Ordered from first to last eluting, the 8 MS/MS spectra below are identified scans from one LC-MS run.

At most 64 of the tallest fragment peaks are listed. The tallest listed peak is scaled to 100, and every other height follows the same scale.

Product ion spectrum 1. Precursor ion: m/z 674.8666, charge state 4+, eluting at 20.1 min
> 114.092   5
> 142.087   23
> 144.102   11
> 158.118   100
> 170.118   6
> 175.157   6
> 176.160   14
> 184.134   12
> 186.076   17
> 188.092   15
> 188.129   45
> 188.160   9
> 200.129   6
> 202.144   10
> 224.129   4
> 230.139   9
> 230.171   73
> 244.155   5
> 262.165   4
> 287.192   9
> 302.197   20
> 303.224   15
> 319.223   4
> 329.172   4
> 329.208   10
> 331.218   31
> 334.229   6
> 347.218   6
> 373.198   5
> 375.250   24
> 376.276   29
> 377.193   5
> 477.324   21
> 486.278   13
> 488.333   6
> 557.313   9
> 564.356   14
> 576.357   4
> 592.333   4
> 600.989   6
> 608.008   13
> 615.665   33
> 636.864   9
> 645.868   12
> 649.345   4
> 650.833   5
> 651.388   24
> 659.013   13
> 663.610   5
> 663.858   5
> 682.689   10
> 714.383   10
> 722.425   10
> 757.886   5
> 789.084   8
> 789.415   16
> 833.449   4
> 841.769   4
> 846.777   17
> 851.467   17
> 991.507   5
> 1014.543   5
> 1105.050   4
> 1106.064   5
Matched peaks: y1 (376.28) | y2 (477.32) | y3 (564.36) | y4 (651.39) | y5 (722.43) | y6 (851.47) | y12+++ (608.01) | y17+++ (789.08) | b1 (331.22) | b3 (557.31) | b12+++ (615.67) | a1 (303.22) | cleaved tag (230.17) | y17+++ iso1 (789.42)
Ranking: {"[TMT6plex]-TPESTENRK[TMT6plex]EVDEASSTK[TMT6plex] isolated at M+1": 0.98}
Measured neutral mass: 2695.437 Da (M+1 peak)
Order taken from the database: P2-E3, S4-E6, N7-D12

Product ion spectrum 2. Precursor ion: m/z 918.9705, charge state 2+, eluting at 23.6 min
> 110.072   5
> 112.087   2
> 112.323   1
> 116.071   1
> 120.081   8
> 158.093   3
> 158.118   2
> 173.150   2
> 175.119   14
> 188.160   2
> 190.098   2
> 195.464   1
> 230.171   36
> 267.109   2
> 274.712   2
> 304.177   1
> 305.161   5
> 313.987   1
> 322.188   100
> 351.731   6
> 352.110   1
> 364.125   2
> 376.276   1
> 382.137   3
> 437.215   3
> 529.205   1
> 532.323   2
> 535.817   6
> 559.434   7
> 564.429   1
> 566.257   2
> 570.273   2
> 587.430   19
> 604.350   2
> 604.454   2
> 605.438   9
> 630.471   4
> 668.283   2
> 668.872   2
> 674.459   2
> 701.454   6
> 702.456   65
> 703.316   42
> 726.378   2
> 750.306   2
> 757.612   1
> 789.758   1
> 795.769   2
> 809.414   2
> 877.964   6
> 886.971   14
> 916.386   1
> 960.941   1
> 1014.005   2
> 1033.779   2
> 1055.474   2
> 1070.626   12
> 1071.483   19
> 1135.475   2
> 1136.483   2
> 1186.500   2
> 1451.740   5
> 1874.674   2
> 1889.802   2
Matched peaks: y1 (175.12) | y2 (322.19) | y3 (437.22) | y4 (566.26) | y5 (703.32) | y9 (1135.48) | b1 (587.43) | b2 (702.46) | y1-NH3 (158.09) | y2-H2O (304.18) | y2-NH3 (305.16) | y9-CH4SO (1071.48) | b6-CH4SO (1070.63) | a1 (559.43) | a2 (674.46) | parent-CH4SO++ (886.97) | internal HE (267.11) | internal DHE-H2O (364.13) | internal DHE (382.14) | internal HEDF (529.21) | Imm-H (110.07) | Imm-R-NH3 (112.09) | Imm-F (120.08) | cleaved tag (230.17)
Ranking: {"[TMT6plex]-K[TMT6plex]N[Deamidated]GLM[Oxidation]DHEDFR": 0.90}
Measured neutral mass: 1835.926 Da
Order taken from the database: G3-D6

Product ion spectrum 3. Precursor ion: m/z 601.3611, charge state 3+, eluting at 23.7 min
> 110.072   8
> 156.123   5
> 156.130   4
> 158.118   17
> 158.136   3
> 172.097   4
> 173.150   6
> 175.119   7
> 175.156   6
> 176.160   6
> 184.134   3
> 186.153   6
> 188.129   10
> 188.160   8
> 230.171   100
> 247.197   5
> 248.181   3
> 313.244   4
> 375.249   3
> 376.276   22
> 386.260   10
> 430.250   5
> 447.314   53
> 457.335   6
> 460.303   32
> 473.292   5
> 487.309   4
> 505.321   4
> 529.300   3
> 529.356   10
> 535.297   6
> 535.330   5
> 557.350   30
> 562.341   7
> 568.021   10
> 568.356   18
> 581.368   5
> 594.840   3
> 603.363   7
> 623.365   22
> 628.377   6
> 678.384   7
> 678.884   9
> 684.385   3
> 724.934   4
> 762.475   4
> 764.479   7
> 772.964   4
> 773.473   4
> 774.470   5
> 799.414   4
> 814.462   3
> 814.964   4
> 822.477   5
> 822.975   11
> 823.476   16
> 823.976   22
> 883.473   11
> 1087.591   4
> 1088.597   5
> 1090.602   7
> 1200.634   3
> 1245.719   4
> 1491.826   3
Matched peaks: y1 (376.28) | y2 (447.31) | y3 (562.34) | y4++ (460.30) | y7 (1245.72) | y7++ (623.37) | b2 (557.35) | b5 (883.47) | b7++ (678.38) | a2 (529.36) | internal PNDK[TMT6plex] (684.39) | internal PNDK[TMT6plex]D (799.41) | cleaved tag (230.17) | b7++ iso1 (678.88)
Ranking: {"[TMT6plex]-VK[Succinyl]PNDK[TMT6plex]DAK[TMT6plex]": 0.90}
Measured neutral mass: 1801.061 Da
Order taken from the database: V1-K2, P3-D5

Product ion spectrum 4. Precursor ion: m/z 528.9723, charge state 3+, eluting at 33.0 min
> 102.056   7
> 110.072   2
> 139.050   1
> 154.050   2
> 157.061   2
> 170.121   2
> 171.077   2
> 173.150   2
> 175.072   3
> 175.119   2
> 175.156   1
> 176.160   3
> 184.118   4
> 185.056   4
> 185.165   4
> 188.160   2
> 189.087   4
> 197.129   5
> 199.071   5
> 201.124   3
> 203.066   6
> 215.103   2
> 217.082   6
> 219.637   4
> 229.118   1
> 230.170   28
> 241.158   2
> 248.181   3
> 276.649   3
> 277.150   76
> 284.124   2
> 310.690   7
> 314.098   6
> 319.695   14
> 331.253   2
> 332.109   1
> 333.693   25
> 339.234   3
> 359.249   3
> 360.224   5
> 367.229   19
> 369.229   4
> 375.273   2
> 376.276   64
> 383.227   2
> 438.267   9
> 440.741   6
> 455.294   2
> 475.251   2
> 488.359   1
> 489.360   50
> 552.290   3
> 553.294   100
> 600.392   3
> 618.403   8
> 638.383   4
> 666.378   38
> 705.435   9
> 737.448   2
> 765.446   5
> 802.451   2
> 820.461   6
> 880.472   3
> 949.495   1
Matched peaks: y1 (376.28) | y2 (489.36) | y3 (618.40) | y4 (705.44) | y5 (820.46) | b1 (367.23) | b1++ (184.12) | b2 (438.27) | b2++ (219.64) | b3 (553.29) | b3++ (277.15) | b4 (666.38) | b4++ (333.69) | b5 (765.45) | b5++ (383.23) | b6 (880.47) | b6++ (440.74) | y1-NH3 (359.25) | y3-H2O (600.39) | y5-H2O (802.45) | b7-H2O (949.50) | b7-H2O++ (475.25) | a1 (339.23) | a4 (638.38) | a5 (737.45) | internal N[Deamidated]S-CO (175.07) | internal N[Deamidated]S-H2O (185.06) | internal SE-CO (189.09) | internal SE-H2O (199.07) | internal DL-CO (201.12) | internal N[Deamidated]S (203.07) | internal VN[Deamidated] (215.10) | internal SE (217.08) | internal DL (229.12) | internal N[Deamidated]SE-H2O (314.10) | internal N[Deamidated]SE (332.11) | Imm-E (102.06) | Imm-H (110.07) | cleaved tag (230.17)
Ranking: {"[TMT6plex]-HADLVN[Deamidated]SELK[TMT6plex]": 0.99}
Measured neutral mass: 1583.895 Da
Order taken from the database: none

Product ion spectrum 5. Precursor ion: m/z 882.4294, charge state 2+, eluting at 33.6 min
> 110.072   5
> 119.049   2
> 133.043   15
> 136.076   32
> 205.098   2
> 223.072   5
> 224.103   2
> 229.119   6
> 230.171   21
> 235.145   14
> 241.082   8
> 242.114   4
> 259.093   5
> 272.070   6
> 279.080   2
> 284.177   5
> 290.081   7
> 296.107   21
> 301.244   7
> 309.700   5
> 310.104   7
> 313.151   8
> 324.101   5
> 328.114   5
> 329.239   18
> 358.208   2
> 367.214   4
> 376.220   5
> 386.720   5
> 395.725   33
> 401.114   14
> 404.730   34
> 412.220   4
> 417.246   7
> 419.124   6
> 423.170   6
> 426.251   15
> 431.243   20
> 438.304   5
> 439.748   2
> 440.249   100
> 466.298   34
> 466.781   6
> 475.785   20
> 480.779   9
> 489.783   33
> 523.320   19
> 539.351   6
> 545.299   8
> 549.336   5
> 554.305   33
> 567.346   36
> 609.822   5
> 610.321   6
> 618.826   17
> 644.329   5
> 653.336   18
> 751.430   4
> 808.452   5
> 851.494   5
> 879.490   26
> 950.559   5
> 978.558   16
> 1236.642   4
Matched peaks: b1 (329.24) | b2 (466.30) | b3 (567.35) | b5 (751.43) | b6 (808.45) | b7 (879.49) | b7++ (440.25) | b8 (978.56) | b8++ (489.78) | b9++ (554.31) | b10 (1236.64) | b10++ (618.83) | b3-H2O (549.34) | b7-H2O++ (431.24) | b8-H2O++ (480.78) | b9-H2O++ (545.30) | b10-H2O++ (609.82) | a1 (301.24) | a2 (438.30) | a3 (539.35) | a7 (851.49) | a8 (950.56) | internal PSG-H2O (224.10) | internal VE (229.12) | internal EE-H2O (241.08) | internal PSG (242.11) | internal EE (259.09) | internal EC[Carbamidomethyl]-H2O (272.07) | internal EC[Carbamidomethyl] (290.08) | internal C[Carbamidomethyl]Y-CO (296.11) | internal PSGA (313.15) | internal C[Carbamidomethyl]Y (324.10) | internal EEC[Carbamidomethyl]-H2O (401.11) | internal PSGAV (412.22) | internal EEC[Carbamidomethyl] (419.12) | internal C[Carbamidomethyl]YV (423.17) | Imm-H (110.07) | Imm-C(cam) (133.04) | Imm-Y (136.08) | cleaved tag (230.17) | b10-H2O++ iso1 (610.32)
Ranking: {"[TMT6plex]-VHTPSGAVEEC[Carbamidomethyl]YVS": 0.99}
Measured neutral mass: 1762.844 Da
Order taken from the database: P4-S5, C11-S14

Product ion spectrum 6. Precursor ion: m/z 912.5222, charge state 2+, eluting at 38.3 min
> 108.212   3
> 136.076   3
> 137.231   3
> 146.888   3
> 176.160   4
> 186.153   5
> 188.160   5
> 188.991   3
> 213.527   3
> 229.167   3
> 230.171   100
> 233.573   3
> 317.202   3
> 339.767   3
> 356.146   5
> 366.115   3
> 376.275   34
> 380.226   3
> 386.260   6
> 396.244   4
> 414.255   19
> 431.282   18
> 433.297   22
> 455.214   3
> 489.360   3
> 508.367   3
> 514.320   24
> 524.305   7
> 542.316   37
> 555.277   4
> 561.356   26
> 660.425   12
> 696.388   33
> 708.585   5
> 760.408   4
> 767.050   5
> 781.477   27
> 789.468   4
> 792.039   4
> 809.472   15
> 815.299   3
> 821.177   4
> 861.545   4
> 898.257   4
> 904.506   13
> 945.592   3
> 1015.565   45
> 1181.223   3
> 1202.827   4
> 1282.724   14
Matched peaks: y1 (376.28) | y2 (433.30) | y4 (561.36) | y5 (660.43) | y6 (789.47) | y8 (1015.57) | y11 (1282.72) | b2 (414.26) | b3 (542.32) | b5 (696.39) | b6 (809.47) | b2-H2O (396.24) | b3-H2O (524.31) | a2 (386.26) | a3 (514.32) | a6 (781.48) | internal PEE (356.15) | internal PEEV (455.21) | cleaved tag (230.17)
Ranking: {"[TMT6plex]-PSQPGIPEEVGAGK[TMT6plex]": 0.99}
Measured neutral mass: 1823.030 Da
Order taken from the database: P1-S2, P4-G5, P7-E8, G11-A12

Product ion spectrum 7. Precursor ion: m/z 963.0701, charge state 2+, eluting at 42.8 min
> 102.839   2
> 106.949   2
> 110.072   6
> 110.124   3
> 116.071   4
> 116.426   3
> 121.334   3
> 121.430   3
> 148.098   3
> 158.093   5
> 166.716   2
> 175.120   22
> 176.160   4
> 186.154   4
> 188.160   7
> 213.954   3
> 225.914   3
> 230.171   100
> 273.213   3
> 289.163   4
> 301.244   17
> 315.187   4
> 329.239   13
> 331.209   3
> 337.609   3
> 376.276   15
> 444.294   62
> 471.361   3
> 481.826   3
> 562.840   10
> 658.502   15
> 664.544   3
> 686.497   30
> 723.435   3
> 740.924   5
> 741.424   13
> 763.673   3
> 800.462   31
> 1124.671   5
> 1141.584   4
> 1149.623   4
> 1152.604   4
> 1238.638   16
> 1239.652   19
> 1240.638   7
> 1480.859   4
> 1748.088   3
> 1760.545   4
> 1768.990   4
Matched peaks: y1 (175.12) | y3 (331.21) | y4 (444.29) | y7 (800.46) | y10 (1141.58) | y11 (1238.64) | b1 (329.24) | b2 (686.50) | b6 (1124.67) | b6++ (562.84) | b9++ (740.92) | y1-NH3 (158.09) | a1 (301.24) | a2 (658.50) | cleaved tag (230.17) | b9++ iso1 (741.42) | y11 iso1 (1239.65)
Ranking: {"[TMT6plex]-VK[TMT6plex]PPEDLQDLGVR isolated at M+1": 0.99}
Measured neutral mass: 1924.126 Da (M+1 peak)
Order taken from the database: P4-D6, L7-D9, G11-V12

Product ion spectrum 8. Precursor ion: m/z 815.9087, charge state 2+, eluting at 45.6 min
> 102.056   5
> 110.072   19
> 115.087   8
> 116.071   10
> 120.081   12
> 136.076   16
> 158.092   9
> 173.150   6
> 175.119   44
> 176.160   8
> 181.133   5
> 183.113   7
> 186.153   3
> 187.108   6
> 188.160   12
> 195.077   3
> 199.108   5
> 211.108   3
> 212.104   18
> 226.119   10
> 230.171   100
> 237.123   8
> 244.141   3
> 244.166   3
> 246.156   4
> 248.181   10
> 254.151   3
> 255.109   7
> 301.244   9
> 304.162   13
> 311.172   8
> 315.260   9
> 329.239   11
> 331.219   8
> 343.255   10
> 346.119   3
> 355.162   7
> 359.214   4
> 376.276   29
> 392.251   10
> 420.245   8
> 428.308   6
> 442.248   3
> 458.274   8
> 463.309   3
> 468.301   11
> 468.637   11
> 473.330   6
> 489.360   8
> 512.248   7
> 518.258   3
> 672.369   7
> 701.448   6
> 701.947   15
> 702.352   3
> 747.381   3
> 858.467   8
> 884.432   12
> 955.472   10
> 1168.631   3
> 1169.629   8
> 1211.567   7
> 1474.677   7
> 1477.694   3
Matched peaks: y1 (175.12) | y2 (304.16) | y6 (747.38) | y8++ (512.25) | y10 (1211.57) | b1 (420.25) | b5 (884.43) | b6 (955.47) | y1-NH3 (158.09) | a1 (392.25) | internal PQE (355.16) | Imm-E (102.06) | Imm-F (120.08) | cleaved tag (230.17)
Ranking: {"[TMT6plex]-W[Trp->Kynurenin]TSFEAFPQER": 0.90}
Measured neutral mass: 1629.803 Da
Order taken from the database: T2-S3, F4-E5, F7-Q9

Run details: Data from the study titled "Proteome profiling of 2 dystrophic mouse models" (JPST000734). The sample is from Mus musculus. Digestion protease: trypsin. Run on Q Exactive, fragmented with HCD.